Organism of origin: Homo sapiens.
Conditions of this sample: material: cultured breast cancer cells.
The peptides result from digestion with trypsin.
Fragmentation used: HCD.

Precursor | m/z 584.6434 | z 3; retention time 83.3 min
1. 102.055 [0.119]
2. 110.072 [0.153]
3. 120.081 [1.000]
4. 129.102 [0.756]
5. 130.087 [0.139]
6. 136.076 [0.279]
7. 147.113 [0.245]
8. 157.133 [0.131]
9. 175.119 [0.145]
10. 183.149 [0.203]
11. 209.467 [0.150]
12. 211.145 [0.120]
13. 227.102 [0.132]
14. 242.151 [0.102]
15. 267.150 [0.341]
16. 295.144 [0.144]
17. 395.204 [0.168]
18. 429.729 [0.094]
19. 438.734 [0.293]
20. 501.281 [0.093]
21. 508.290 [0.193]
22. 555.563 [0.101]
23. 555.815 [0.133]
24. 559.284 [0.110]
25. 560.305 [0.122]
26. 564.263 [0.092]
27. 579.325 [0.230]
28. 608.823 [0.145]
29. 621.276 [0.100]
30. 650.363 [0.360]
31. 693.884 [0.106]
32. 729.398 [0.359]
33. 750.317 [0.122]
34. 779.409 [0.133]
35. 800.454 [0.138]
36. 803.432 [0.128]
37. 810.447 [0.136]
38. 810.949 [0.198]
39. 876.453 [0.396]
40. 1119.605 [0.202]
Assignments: imm E = 102.06, imm H = 110.07, imm F = 120.08, y1-H2O+ = 129.10, y1-NH3+ = 130.09, imm Y = 136.08, y1+ = 147.11, int. AGI = 242.15, a2+ = 267.15, b2+ = 295.14, y8++ = 559.28, y9++ = 608.82, y11++ = 693.88, y12++ = 729.40, y6+ = 803.43
ID: FFAGIVWQHVYEKK, probability 0.90
Mods: none
Theoretical neutral mass: 1750.9195 Da
Matched intensity: 50%
From protein: RAC-alpha serine/threonine-protein kinase (AKT1, P31749)
Protein positions: 407-420
Stretches of unproven order: G4-I5, W7-Q8, H9-K13